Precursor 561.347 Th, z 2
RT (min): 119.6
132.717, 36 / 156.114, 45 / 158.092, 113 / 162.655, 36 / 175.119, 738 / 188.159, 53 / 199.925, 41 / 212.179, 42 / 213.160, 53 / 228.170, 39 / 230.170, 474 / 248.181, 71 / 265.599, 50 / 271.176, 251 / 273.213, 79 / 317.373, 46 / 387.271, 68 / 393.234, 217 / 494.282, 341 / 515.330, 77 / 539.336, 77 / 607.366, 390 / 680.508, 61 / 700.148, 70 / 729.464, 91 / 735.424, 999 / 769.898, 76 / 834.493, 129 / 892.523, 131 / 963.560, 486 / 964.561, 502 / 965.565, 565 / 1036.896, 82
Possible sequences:
- (tmt)-YTIQVLR (confidence 99%)
Modified residues: a TMT 6/10/11-plex tag on the N-terminus; Chemical formula: C49[13C]4H89N12[15N]O13; Calculated mass: 1120.6807 Da; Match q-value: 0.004; From protein: Fibronectin (FN1, P02751); Residues the ladder does not order: none
Ion assignments: 158.09 = y1-NH3 | 175.12 = y1 | 213.16 = int(VL) | 230.17 = intact tag | 271.18 = y2-NH3 | 387.27 = y3 | 393.23 = b1 | 494.28 = b2 | 515.33 = y4 | 607.37 = b3 | 729.46 = y6 | 735.42 = b4 | 834.49 = b5

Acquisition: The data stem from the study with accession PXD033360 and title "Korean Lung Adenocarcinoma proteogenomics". Organism: Homo sapiens. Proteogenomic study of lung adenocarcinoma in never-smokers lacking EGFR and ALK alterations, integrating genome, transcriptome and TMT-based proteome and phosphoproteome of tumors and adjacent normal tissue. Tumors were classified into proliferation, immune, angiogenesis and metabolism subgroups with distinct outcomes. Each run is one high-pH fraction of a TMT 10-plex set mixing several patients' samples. Experimental condition: material: lung tissue; clinical group: never-smoker lung adenocarcinoma without EGFR or ALK alteration; extract: tryptic peptides, high-pH reversed-phase fraction, global proteome; fraction: 12. Protein cleavage by trypsin. Instrument: Q Exactive; fragmentation: HCD.